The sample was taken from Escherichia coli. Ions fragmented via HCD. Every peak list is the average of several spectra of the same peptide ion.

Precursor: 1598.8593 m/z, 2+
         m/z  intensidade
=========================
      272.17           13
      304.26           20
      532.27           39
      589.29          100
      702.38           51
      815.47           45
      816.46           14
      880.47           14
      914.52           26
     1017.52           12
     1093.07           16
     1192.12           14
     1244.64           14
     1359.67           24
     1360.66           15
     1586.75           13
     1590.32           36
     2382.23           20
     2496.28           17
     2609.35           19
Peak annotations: 532.27 = y6, 589.29 = y7 +G, 702.38 = y8 +I, 815.47 = y9 +I, 914.52 = y10 +V, 880.47 = b8, 1017.52 = b9 +H, 1244.64 = b11 +NI, 1359.67 = b12 +D, 2382.23 = b22, 1590.32 = precursor-NH3++, 816.46 = y9 13C, 1360.66 = b12 13C
Top hit: HFGPTQVLHNIDLNIAQGEVVVIIGPSGSGK
Estimated probability: 90%
Modifications: none; Calculated mass: 3195.7040 Da; Matched intensity: 78%; Bonds covered: 9 of 30; Protein: Glutamine transport ATP-binding protein GlnQ (glnQ, P10346); Order taken from the database: H1-L8, N10-I11, L13-V21, P26-K31